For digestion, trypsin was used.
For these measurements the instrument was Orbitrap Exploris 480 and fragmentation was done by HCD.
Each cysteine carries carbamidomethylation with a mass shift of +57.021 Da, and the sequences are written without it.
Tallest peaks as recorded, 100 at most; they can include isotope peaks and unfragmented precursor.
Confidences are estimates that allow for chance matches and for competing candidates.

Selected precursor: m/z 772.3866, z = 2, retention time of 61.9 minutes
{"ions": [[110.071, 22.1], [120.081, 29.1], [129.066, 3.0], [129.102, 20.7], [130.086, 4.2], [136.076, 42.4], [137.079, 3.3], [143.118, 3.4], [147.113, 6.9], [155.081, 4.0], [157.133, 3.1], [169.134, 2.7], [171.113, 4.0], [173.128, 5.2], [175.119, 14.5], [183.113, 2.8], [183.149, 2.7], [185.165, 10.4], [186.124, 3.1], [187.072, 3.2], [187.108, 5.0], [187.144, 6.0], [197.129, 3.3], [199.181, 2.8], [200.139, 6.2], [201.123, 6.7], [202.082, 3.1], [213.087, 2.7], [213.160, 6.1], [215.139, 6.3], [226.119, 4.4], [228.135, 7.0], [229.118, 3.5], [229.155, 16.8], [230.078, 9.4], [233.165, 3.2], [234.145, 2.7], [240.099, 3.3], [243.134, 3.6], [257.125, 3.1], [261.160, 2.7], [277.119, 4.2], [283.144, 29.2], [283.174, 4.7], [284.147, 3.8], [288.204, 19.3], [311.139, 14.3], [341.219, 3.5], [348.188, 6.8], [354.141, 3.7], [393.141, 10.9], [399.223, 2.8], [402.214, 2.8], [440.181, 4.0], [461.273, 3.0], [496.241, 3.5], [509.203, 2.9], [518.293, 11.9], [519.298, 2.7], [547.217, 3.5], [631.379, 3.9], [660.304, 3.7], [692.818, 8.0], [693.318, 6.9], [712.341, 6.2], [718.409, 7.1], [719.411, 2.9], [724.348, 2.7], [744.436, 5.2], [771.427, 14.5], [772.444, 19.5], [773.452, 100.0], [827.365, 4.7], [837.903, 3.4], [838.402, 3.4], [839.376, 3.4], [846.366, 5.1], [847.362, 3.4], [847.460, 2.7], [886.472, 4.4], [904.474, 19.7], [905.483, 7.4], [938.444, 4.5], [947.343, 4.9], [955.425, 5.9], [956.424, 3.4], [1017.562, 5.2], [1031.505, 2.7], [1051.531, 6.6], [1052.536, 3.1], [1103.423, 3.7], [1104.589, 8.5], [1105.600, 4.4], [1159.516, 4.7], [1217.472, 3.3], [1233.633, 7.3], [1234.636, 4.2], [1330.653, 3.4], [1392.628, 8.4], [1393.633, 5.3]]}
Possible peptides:
- YFESLGESIGLNSK: near certain, 99%
Elemental formula: C69H106N16O24; Precursor mass error: +1.3 ppm; Explained intensity: 34%; Residues whose order the peaks leave open: Y1-F2
Annotation:
* 147.113 = y1
* 234.145 = y2
* 348.188 = y3
* 461.273 = y4
* 518.293 = y5
* 631.379 = y6
* 718.409 = y7
* 847.460 = y8
* 904.474 = y9
* 1017.562 = y10
* 1104.589 = y11
* 1233.633 = y12
* 311.139 = b2
* 440.181 = b3
* 129.102 = y1-H2O
* 130.086 = y1-NH3
* 509.203 = b4-H2O
* 283.144 = a2
* 120.081 = imm(F)
* 136.076 = imm(Y)
* 137.079 = imm(Y) iso1
* 284.147 = a2 iso1
* 519.298 = y5 iso1
* 719.411 = y7 iso1
* 905.483 = y9 iso1
* 1105.600 = y11 iso1
* 1234.636 = y12 iso1